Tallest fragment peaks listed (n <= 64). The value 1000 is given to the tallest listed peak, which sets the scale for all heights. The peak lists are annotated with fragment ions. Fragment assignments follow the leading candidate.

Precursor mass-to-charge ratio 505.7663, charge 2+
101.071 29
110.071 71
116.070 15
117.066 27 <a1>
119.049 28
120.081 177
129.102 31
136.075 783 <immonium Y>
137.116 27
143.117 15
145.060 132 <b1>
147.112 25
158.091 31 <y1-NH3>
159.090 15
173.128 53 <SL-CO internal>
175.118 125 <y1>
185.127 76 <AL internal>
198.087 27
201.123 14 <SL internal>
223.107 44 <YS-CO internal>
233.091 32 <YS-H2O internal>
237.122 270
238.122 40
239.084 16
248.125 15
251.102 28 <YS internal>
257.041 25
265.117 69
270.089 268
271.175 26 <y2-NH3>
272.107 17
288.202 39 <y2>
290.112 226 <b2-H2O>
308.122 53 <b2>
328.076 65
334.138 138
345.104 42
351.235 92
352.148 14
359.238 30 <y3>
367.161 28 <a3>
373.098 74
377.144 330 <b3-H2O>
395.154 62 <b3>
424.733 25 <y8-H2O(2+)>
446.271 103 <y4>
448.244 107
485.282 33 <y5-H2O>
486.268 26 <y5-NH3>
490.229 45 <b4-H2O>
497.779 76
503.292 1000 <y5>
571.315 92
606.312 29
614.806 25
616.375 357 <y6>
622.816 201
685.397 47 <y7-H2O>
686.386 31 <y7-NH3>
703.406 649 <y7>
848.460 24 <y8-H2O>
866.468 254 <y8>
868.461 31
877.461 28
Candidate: [Carbamyl]-TYSLGSALR - 0.99
Precursor mass error: -1.2 ppm; Share of listed intensity explained: 68%; Order not fixed by the main ion series: none

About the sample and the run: The analysed material came from Homo sapiens. The sample: material: cultured cells; method: SILAC triplex (light, medium, heavy), Q Exactive HCD DDA; mixed cell types: embryonic stem cells, embryonic stem cell-derived MSC, bone marrow-derived MSC; extract: chromatin-bound protein fraction; fraction: 10. The proteins underwent trypsin digestion. The method of fragmentation was HCD.